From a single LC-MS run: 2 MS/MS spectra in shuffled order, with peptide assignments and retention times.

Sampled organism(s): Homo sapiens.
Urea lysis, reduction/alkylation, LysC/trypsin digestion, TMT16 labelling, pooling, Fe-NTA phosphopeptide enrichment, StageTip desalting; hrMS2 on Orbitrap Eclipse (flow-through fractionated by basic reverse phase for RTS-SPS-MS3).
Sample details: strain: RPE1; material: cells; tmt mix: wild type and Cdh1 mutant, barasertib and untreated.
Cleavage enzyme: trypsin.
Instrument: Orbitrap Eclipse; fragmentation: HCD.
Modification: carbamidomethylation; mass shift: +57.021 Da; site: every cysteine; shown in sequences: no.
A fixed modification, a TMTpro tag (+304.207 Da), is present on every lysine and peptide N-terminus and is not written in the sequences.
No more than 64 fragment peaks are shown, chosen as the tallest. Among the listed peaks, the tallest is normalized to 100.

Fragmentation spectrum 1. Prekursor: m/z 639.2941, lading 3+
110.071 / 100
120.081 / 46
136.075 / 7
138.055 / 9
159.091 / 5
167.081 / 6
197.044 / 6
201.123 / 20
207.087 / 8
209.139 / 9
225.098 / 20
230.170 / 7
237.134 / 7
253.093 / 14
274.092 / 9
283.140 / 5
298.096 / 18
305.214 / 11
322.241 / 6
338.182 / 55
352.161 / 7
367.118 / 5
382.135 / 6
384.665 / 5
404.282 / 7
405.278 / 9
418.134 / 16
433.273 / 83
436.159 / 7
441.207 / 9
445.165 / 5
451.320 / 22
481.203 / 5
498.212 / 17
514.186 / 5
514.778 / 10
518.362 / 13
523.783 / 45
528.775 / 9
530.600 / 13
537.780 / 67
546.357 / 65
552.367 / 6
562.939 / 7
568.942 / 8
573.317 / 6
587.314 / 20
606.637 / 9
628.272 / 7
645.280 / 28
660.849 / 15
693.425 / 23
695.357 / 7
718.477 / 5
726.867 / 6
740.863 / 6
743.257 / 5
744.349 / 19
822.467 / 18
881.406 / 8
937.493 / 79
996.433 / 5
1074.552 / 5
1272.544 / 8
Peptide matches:
  QIFEDHVFCHS[+79.9663]L [0.99]
Labelled peaks: 110.071 imm(H) | 120.081 imm(F) | 201.123 y_2-98 | 209.139 int. HV-28 | 225.098 int. DH-28 | 237.134 int. HV | 253.093 int. DH | 298.096 int. CH | 305.214 cleaved tag | 338.182 y_3-98 | 352.161 int. DHV | 382.135 int. EDH | 405.278 a_1 | 433.273 b_1 | 436.159 y_3 | 441.207 y_7-98^2 | 445.165 int. FCH | 481.203 int. EDHV | 498.212 y_4-98 | 518.362 a_2 | 528.775 b_6-18^2 | 537.780 b_6^2 | 546.357 b_2 | 587.314 b_7^2 | 606.637 prec-98^3 | 645.280 y_5-98 | 660.849 b_8^2 | 693.425 b_3 | 740.863 b_9^2 | 743.257 y_5 | 744.349 y_6-98 | 822.467 b_4 | 881.406 y_7-98 | 937.493 b_5 | 996.433 y_8-98 | 1074.552 b_6 | 1272.544 y_10-98
RT: 70.5 min

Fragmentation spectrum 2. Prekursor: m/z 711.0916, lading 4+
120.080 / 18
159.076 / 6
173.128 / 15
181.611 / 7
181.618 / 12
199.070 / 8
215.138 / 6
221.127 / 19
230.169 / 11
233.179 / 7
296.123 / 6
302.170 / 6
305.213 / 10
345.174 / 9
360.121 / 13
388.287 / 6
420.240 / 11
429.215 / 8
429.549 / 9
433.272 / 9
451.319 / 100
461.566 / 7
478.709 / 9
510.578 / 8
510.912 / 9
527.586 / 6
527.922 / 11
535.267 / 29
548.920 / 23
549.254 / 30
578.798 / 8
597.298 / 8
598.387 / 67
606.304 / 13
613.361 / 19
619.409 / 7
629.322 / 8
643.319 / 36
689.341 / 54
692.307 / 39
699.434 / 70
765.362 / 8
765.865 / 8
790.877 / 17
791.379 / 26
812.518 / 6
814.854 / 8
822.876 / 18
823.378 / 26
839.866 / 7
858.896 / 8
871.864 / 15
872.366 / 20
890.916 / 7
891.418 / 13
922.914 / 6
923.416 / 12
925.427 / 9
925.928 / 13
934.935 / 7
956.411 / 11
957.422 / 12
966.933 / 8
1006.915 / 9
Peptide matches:
  DDAT[+79.9663]PVRDEPM[+15.9949]DAESITFK [0.99]
Labelled peaks: 120.080 imm(F) | 215.138 int. IT | 302.170 int. SIT | 305.213 cleaved tag | 360.121 int. PM[+15.9949]D | 420.240 b_1 | 451.319 y_1 | 535.267 b_2 | 578.798 b_8-98^2 | 597.298 int. PVRDE | 598.387 y_2 | 606.304 b_3 | 643.319 b_9-98^2 | 689.341 b_4-98 | 692.307 b_9^2 | 699.434 y_3 | 765.362 b_11-98^2 | 765.865 b_11-98^2 M+1 | 812.518 y_4 | 822.876 b_12-98^2 | 823.378 b_12-98^2 M+1 | 871.864 b_12^2 | 872.366 b_12^2 M+1 | 922.914 b_14-98^2 | 923.416 b_14-98^2 M+1 | 1006.915 b_15-17^2
RT: 51.0 min